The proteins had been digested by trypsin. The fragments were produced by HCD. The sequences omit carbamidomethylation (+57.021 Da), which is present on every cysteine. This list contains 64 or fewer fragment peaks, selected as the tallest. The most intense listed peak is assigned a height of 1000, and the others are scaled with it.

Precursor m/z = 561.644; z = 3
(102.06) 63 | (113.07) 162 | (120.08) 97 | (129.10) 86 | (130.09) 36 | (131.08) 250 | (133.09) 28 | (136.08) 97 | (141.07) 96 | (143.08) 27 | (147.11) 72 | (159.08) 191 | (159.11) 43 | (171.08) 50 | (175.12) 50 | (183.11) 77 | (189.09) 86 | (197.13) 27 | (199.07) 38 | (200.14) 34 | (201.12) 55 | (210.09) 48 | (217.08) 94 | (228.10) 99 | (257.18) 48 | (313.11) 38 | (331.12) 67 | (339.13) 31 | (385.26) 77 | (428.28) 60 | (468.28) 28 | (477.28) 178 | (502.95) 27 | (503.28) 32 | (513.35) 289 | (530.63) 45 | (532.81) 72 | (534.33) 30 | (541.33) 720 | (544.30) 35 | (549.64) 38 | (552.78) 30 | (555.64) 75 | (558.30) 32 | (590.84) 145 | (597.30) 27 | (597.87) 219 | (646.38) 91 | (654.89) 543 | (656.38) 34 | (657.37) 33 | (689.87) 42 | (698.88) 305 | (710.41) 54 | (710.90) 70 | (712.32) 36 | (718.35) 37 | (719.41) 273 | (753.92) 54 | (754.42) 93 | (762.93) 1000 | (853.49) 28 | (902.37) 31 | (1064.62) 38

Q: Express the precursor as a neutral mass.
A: A neutral mass of 1681.910 Da follows from (m/z − 1.00728) × 3.

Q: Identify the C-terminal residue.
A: Lysine, symbol K.

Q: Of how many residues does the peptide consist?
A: Length: 15 residues.

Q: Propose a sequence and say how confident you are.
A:
- GTSENLPERSVPLRK - 0.99

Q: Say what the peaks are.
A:
y13++: 762.93
y9++: 541.33
y11++: 654.89
y4+: 513.35
y12++: 719.41
a2+: 131.08
y10++: 597.87
b2+: 159.08
b3-H2O+: 228.10
b2-H2O+: 141.07
SE internal: 217.08
y13-NH3++: 754.42
y11-NH3++: 646.38
y1-H2O+: 129.10
TS internal: 189.09
parent-H2O+++: 555.64
y1+: 147.11
y9-NH3++: 532.81
y12-NH3++: 710.90
SEN internal: 331.12
imm E: 102.06
y7++: 428.28
y13-H2O++: 753.92
y12-H2O++: 710.41
TS-H2O internal: 171.08
y4++: 257.18
SE-H2O internal: 199.07
SEN-H2O internal: 313.11
y9-NH3+: 1064.62
y1-NH3+: 130.09
y3-NH3++: 200.14
VP internal: 197.13

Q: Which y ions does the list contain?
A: y1, y4, y7, y9, y10, y11, y12 and y13.